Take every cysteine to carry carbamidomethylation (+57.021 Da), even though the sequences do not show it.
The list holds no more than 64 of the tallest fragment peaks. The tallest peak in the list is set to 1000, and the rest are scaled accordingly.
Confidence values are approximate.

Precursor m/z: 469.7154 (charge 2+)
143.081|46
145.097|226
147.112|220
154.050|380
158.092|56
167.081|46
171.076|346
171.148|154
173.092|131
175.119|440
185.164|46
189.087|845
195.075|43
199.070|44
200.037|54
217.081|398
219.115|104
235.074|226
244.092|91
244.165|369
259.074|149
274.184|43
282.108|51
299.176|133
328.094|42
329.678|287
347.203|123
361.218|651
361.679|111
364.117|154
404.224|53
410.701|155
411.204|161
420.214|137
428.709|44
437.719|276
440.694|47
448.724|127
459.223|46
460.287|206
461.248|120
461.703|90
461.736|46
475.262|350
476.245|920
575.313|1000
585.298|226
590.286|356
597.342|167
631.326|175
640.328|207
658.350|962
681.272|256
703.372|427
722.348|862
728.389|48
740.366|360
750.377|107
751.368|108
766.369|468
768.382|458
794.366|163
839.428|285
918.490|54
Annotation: y1 (175.119); y2 (274.184); y3 (361.218); y4 (476.245); y5 (575.313); y6 (722.348); y6 2+ (361.679); b2 (217.081); b3 (364.117); y1-NH3 (158.092); y4-NH3 (459.223); y6-CH4SO (658.350); y6-CH4SO 2+ (329.678); b2-H2O (199.070); a2 (189.087); parent-CH4SO 2+ (437.719)
Likeliest peptide: SEM(ox)VDSVR
Estimated probability: 99%
Other candidates: none
Mods: oxidation on M3
Chemical formula: C36H63N11O16S
Theoretical neutral mass: 937.4175 Da
Mass error: -1.3 ppm
Intensity explained: 46%
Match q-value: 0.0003
Source protein: Biosynthetic arginine decarboxylase (speA, A0A1Z3NCA5)
Neutral mass: 937.416 Da

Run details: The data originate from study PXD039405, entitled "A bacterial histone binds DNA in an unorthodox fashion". The sample: organism: Bdellovibrio bacteriovorus; material: cells; extract: whole cell extract; method: Q Exactive, HCD, 120 min gradient. Protease for the digest: trypsin. Spectra were acquired by HCD fragmentation.